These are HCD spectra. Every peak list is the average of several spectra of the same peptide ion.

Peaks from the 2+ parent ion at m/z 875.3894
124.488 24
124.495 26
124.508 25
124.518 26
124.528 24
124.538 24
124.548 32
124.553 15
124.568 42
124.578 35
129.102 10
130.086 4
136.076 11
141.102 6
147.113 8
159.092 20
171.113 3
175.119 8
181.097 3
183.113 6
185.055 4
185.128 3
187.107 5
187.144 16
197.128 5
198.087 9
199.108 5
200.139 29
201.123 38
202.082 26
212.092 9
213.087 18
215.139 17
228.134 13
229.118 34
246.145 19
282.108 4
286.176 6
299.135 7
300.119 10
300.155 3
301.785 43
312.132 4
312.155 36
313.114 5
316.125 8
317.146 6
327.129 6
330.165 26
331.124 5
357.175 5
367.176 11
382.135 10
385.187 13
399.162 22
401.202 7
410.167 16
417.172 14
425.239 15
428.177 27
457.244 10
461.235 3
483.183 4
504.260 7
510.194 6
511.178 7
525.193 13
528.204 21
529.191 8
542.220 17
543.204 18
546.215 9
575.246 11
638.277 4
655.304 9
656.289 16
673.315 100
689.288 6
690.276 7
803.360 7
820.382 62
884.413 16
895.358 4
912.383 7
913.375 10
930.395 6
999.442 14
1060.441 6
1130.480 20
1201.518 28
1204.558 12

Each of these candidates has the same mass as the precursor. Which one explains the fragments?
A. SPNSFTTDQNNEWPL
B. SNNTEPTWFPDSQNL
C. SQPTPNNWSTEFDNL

Answer: B (SNNTEPTWFPDSQNL).

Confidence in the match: 0.99
Ions assigned: 159.09 immonium W; 185.06 b2-NH3; 202.08 b2; 228.13 y2-H2O; 229.12 y2-NH3; 246.15 y2; 282.11 PDS-H2O internal; 300.12 PDS internal; 313.11 DSQ-H2O internal; 316.13 b3; 331.12 DSQ internal; 357.18 y3-NH3; 367.18 PTW-H2O internal; 385.19 PTW internal; 399.16 b4-H2O; 417.17 b4; 428.18 PDSQ internal; 461.24 y4; 528.20 b5-H2O; 529.19 b5-NH3; 542.22 PDSQN internal; 546.22 b5; 655.30 y6-H2O; 656.29 y6-NH3; 673.32 y6; 803.36 y7-NH3; 820.38 y7; 912.38 b8-H2O; 913.38 b8-NH3; 930.40 b8; 1060.44 b9-NH3; 1204.56 y10